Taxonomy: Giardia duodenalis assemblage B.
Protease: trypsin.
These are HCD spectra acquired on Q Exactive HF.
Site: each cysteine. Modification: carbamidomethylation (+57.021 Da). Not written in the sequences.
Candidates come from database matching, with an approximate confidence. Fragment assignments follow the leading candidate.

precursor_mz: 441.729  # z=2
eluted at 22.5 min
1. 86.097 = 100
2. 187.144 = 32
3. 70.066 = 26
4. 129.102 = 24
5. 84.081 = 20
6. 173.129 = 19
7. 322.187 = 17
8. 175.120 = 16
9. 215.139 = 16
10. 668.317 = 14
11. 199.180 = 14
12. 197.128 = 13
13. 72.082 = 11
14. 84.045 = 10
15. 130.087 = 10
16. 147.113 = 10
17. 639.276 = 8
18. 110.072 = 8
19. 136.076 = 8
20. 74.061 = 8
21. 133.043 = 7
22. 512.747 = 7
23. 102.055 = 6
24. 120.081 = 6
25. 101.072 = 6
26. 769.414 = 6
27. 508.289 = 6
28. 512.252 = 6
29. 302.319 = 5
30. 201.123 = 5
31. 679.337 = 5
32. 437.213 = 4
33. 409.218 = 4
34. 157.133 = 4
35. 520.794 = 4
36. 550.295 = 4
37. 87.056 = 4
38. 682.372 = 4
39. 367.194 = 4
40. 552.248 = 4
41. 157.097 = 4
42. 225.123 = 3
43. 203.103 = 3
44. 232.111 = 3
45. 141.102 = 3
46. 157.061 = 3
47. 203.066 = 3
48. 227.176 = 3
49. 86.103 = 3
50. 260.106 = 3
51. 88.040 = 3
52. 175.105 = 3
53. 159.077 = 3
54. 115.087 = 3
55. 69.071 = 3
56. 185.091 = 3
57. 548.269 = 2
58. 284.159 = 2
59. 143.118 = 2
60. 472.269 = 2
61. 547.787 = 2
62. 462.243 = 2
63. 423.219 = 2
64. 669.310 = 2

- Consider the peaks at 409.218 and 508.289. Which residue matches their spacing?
  The gap is 99.071, which matches valine (V), residue mass 99.068.

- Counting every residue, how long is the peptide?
  The peptide is 7 residues long.

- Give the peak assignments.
  175.120  y1
409.218  y3
508.289  y4
668.317  y5
215.139  b2
197.128  b2-H2O
74.061  a1
187.144  a2
232.111  internal CV-CO
260.106  internal CV
72.082  immonium V
86.097  immonium L/I
133.043  immonium C(cam)
136.076  immonium Y

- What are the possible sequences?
  1) TLCVAYR (probable, 95%)

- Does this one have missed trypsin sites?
  Missed sites: 0.

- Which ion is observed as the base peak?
  m/z 86.097 is assigned as immonium L/I, that is, the immonium ion of leucine or isoleucine.